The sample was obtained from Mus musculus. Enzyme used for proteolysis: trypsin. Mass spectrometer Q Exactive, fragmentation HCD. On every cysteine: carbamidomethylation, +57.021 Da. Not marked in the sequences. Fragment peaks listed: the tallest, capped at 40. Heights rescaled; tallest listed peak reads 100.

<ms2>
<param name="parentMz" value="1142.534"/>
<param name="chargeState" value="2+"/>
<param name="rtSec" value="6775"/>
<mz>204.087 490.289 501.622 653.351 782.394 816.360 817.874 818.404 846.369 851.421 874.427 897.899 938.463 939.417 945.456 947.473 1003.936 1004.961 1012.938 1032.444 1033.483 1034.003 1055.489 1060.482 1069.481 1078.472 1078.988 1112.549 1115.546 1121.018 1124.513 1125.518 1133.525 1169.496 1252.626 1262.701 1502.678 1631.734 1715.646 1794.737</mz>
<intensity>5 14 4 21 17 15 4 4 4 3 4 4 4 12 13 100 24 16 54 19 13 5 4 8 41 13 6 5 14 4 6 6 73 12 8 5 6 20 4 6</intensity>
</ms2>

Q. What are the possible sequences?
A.
  MSGN(deam)GRELGEHGLYEYTELK | 98%

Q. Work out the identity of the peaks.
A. 490.289 -> y4, 653.351 -> y5, 782.394 -> y6, 816.360 -> b15++, 846.369 -> b8, 897.899 -> b16++, 938.463 -> y16-H2O++, 939.417 -> b17-H2O++, 945.456 -> y7, 947.473 -> y16++, 1003.936 -> b18-H2O++, 1012.938 -> b18++, 1032.444 -> b10, 1033.483 -> y18++, 1060.482 -> b19-H2O++, 1069.481 -> b19++, 1133.525 -> prec-H2O++, 1169.496 -> b11, 1252.626 -> y10, 1502.678 -> b14, 1631.734 -> b15